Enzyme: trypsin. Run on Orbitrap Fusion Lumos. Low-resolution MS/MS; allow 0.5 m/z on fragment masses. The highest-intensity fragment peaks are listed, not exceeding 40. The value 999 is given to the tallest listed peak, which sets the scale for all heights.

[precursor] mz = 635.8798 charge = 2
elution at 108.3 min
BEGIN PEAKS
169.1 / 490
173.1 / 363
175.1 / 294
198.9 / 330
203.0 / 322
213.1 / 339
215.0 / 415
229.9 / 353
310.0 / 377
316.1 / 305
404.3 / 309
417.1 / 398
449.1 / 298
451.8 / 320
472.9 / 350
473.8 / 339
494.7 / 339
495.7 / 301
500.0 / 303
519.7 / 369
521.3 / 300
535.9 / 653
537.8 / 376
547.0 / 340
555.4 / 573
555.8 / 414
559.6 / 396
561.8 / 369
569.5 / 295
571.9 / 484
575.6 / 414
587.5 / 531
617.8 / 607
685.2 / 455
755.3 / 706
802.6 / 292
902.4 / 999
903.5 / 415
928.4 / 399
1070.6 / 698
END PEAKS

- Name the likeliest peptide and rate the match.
  - TVPAFTVVIPAR (prob. 0.99)

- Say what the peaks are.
  a2 173.1, y1 175.1, y8²⁺ 451.8, y10²⁺ 535.9, y5 555.4, y7 755.3, y8 902.4, y8+i 903.5, b9 928.4, y10 1070.6

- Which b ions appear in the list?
  b9.